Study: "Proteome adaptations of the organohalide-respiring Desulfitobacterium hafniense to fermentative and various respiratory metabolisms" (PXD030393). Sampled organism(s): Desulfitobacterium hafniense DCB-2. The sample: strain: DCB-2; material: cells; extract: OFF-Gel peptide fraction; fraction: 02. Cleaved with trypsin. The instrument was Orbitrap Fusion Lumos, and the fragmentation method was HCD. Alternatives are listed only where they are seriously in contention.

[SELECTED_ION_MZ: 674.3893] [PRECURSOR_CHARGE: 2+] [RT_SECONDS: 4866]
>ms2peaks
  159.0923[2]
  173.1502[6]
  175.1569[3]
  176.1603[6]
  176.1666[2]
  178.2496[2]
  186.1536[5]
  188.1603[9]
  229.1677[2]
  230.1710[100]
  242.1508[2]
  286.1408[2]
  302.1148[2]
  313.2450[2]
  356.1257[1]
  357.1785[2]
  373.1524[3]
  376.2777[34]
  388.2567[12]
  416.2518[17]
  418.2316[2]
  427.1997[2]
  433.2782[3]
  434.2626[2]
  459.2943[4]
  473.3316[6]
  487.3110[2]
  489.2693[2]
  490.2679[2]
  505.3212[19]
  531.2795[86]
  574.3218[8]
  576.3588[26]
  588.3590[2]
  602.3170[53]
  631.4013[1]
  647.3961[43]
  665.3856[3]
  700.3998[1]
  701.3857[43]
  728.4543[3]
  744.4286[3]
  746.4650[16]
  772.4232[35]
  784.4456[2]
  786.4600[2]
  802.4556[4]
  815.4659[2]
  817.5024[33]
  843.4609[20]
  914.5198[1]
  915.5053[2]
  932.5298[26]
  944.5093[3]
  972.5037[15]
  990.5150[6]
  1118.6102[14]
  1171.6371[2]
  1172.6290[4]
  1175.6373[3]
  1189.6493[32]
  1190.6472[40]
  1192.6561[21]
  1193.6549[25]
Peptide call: [TMT6plex]-WDAVAAEK[TMT6plex]
Chance of being right: 0.99
Lower-ranked matches: n/a
PTMs: a TMT 6/10/11-plex tag on the N-terminus and a TMT 6/10/11-plex tag on K8
Monoisotopic mass: 1346.7600 Da
Error: +3.0 ppm
Intensity explained: 73%
Cleavages seen: 7 of 7
Protein match: Glutamine--fructose-6-phosphate aminotransferase [isomerizing] (glmS, B8FX13)
Position in protein: 238-245
Organism: Desulfitobacterium hafniense
Neutral mass: 1346.764 Da
Order not fixed by the main ion series: none
Fragment ions:
ion	m/z
y1+	376.2777
y2+	505.3212
y3+	576.3588
y4+	647.3961
y5+	746.4650
y6+	817.5024
y7+	932.5298
b1+	416.2518
b2+	531.2795
b3+	602.3170
b4+	701.3857
b5+	772.4232
b6+	843.4609
b7+	972.5037
y2-H2O+	487.3110
y5-H2O+	728.4543
y7-H2O+	914.5198
y7-NH3+	915.5053
a1+	388.2567
a3+	574.3218
a5+	744.4286
a6+	815.4659
a7+	944.5093
precursor-H2O++	665.3856
internal-AVA	242.1508
internal-DAV	286.1408
internal-DAVA	357.1785
Imm-W	159.0923
tag ion	230.1710